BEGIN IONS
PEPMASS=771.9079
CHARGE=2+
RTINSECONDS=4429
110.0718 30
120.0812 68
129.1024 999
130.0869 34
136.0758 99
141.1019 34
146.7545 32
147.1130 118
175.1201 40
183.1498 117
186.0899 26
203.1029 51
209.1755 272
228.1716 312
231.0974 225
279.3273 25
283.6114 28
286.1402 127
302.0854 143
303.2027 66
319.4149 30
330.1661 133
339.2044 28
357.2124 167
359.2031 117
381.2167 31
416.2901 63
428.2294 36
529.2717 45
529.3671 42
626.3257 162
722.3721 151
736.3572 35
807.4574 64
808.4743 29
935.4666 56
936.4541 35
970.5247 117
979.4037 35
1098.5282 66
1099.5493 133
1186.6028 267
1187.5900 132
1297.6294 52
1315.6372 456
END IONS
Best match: VKESEYYDILGVK (near certain)
Calculated monoisotopic mass: 1541.7977 Da
Bond coverage: 11 of 12
Protein match: (thale cress) hypothetical protein (At4g39150, A0A384LIF6)
Protein's organism: Arabidopsis thaliana
Order taken from the database: Y7-D8
Ion assignments: y1-H2O (129.1024), y1-NH3 (130.0869), Y immonium (136.0758), y1 (147.1130), b2 (228.1716), y3 (303.2027), b3-H2O (339.2044), b3 (357.2124), y4 (416.2901), y5 (529.3671), y12²⁺ (722.3721), b6 (736.3572), y7 (807.4574), y8 (970.5247), y9 (1099.5493), y10 (1186.6028), b11 (1297.6294), y11 (1315.6372)

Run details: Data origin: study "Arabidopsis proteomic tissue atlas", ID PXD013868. Species: Arabidopsis thaliana. Recorded for this sample: strain: Columbia-0; genotype: wild type. Protein digestion was performed with trypsin. Spectra were acquired by HCD fragmentation; the instrument was Q Exactive HF.